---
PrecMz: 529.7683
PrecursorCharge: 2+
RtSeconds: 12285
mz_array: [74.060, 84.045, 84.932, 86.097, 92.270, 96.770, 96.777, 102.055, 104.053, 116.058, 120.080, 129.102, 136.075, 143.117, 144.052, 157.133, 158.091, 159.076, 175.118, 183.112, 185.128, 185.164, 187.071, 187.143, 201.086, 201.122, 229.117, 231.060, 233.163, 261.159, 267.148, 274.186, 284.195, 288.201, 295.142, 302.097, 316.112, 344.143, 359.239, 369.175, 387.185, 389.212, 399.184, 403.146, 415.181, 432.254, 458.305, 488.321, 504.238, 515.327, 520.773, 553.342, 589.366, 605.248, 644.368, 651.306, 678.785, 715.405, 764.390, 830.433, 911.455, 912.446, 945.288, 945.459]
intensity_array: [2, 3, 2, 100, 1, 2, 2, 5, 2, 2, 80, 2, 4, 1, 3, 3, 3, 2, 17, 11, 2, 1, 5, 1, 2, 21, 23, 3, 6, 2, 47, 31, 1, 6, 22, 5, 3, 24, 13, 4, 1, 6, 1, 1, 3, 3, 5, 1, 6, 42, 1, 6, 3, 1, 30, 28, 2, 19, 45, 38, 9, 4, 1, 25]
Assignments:
m/z 86.097: immonium L/I
m/z 120.080: immonium F
m/z 158.091: y1-NH3
m/z 175.118: y1
m/z 231.060: internal DD
m/z 233.163: internal FL-CO
m/z 261.159: internal FL
m/z 267.148: a2
m/z 274.186: y2
m/z 295.142: b2
m/z 389.212: y3
m/z 504.238: y4
m/z 651.306: y5
m/z 764.390: y6
m/z 911.455: y7
What it could be: {"FFLFDDVR": "more likely than not", "FFIFDDVR": "less likely"}

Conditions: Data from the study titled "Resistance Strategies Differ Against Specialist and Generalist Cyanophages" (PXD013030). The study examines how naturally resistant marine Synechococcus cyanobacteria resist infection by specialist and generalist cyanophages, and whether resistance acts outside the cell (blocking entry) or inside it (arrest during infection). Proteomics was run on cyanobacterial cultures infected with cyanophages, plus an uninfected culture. Recorded for this sample: organism: Synechococcus; treatment: cyanophage infection. Digested with trypsin. The fragmentation method was HCD, and the measurements were made on Q Exactive.